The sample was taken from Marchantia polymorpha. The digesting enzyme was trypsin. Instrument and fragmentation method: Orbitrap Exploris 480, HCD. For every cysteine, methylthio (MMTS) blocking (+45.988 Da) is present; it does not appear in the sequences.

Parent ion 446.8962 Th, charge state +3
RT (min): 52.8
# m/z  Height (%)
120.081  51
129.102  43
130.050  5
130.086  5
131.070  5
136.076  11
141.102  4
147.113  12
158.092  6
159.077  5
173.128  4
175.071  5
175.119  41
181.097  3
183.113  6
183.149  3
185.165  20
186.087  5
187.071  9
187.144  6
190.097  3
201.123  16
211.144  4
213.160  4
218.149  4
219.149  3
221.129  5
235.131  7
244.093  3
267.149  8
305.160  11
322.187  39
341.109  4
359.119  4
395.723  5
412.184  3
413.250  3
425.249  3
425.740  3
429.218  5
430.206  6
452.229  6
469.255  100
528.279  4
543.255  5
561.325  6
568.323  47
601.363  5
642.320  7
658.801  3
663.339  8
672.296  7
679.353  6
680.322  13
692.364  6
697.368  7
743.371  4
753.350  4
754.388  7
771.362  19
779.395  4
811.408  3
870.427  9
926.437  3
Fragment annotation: {"y1": 175.119, "y2": 322.187, "y3": 469.255, "y3++": 235.131, "y4": 568.323, "y5": 697.368, "y6": 754.388, "y7": 811.408, "y8": 926.437, "b4": 413.250, "b5": 528.279, "b7": 642.320, "b8": 771.362, "b9": 870.427, "y1-NH3": 158.092, "y2-NH3": 305.160, "y3-NH3": 452.229, "y5-H2O": 679.353, "b2-NH3": 211.144, "b8-H2O": 753.350, "a8": 743.371, "GE-CO internal": 159.077, "GQ internal": 186.087, "GE internal": 187.071, "QD internal": 244.093, "DGGE internal": 359.119, "imm F": 120.081}
Candidate sequences:
- VKGQDGGEVFFR [95%]
PTMs: none
Elemental formula: C60H91N17O18
Monoisotopic mass: 1337.6728 Da
Bonds covered: 8 of 11
Organism: Marchantia polymorpha
Precursor neutral mass: 1337.667 Da
Order not fixed by the main ion series: V1-Q4